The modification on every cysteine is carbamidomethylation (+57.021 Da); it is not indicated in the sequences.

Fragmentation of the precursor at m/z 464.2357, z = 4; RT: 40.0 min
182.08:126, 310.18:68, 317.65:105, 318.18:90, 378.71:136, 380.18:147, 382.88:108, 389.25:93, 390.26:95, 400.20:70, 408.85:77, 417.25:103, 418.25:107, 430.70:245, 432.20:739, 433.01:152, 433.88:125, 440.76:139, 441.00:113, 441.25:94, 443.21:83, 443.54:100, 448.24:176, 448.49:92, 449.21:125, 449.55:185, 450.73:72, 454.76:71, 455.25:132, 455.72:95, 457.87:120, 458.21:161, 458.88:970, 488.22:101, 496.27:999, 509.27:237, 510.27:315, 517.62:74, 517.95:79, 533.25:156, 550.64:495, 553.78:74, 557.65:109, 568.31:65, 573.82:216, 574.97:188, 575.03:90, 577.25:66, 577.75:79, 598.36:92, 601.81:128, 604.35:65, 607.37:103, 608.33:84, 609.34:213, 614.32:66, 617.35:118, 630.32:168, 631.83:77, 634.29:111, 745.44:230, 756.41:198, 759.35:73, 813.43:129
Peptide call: [-17.0265]-QERIRIPDDKM[+15.9949]KYY
Confidence in the match: strong
Mods: cyclisation to pyroglutamate on the N-terminus and oxidation on M11
Elemental formula: C82H128N22O25S
Precursor error: -0.3 ppm
Matched intensity: 22%
Source protein: Geranylgeranyl diphosphate reductase, chloroplastic (CHLRE_01g050950v5, A8HNE8)
Protein positions: 256-269
Protein's organism: Chlamydomonas reinhardtii
Matched peaks:
182.08 y1+
432.20 y6++
496.27 b8++
553.78 b9++
400.20 y6-CH4SO++
448.24 parent-CH4SO++++
448.49 parent-CH4SO++++ M+1

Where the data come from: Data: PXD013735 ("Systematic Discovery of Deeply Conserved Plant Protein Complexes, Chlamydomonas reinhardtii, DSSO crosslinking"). Species: Chlamydomonas reinhardtii. Proteins were cut into peptides with chymotrypsin. Spectra were acquired by CID fragmentation; the instrument was Orbitrap Fusion Lumos.